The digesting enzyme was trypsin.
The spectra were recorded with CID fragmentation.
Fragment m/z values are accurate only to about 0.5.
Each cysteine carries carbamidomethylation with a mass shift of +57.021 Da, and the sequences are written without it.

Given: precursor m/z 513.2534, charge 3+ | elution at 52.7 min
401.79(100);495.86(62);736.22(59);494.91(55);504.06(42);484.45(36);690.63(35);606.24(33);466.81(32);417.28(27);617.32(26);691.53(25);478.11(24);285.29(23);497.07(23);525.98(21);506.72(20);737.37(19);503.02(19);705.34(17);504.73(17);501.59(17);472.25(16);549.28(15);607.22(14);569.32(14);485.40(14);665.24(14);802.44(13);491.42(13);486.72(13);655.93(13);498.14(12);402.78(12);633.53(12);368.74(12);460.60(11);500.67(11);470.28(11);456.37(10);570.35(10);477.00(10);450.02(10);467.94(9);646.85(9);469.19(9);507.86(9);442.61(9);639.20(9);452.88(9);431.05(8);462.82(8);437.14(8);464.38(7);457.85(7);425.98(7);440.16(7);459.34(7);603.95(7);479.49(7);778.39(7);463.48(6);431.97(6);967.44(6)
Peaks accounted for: b6++ (368.74) | y8++ (401.79) | b7++ (417.28) | y9++ (437.14) | b8-H2O++ (457.85) | b8++ (466.81) | y10++ (494.91) | y5 (549.28) | y6 (606.24) | y6 iso1 (607.22) | b11++ (617.32) | b5 (665.24) | y7 (705.34) | b6 (736.22) | b6 iso1 (737.37) | y8 (802.44)
Likeliest peptide: RFDMDAPVGPFGTK, firm, 99%
Chemical formula: C69H104N18O20S | Monoisotopic mass: 1536.7395 Da | Precursor mass error: -0.7 ppm | Cleavages seen: 7 of 13 | Observed mass: 1536.738 Da | Order not fixed by the main ion series: R1-M4, P10-F11, G12-K14